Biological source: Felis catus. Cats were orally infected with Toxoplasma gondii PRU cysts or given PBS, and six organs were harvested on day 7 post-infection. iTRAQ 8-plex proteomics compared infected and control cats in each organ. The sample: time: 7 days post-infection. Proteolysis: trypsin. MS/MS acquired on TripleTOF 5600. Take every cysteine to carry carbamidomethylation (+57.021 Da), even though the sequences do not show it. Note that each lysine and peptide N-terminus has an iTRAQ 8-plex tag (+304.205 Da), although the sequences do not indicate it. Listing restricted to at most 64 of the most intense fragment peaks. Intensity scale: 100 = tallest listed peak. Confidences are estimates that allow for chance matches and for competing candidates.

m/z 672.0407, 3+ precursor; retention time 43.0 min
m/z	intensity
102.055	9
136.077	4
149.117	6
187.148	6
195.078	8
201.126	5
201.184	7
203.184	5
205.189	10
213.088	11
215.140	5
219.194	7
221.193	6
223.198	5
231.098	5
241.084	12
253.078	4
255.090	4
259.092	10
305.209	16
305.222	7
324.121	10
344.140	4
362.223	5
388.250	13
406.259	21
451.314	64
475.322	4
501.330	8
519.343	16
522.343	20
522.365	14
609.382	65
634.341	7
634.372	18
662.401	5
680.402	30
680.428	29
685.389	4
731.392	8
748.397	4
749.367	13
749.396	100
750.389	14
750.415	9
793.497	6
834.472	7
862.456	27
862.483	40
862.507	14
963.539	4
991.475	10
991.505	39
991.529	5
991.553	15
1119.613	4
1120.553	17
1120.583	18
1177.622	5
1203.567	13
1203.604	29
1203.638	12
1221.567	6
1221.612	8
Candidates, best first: {"TIDDLEETLASAK": "almost certain"}
PTMs: only the fixed ones; Chemical formula: C73[13C]14H148N20[15N]2O31; Calculated monoisotopic mass: 2013.1091 Da; Bonds covered: 12 of 12
Explained peaks: {"y1": 451.314, "y2": 522.365, "y3": 609.382, "y4": 680.428, "y5": 793.497, "y11^2": 748.397, "b1": 406.259, "b2": 519.343, "b3": 634.372, "b4": 749.396, "b5": 862.483, "b6": 991.529, "b7": 1120.553, "b8": 1221.612, "y4-18": 662.401, "y5-18^2": 388.250, "b2-18": 501.330, "b4-18": 731.392, "b8-18": 1203.604, "internal-ET-18": 213.088, "internal-TL": 215.140, "internal-ET": 231.098, "internal-EE": 259.092, "imm E": 102.055, "whole tag": 305.209}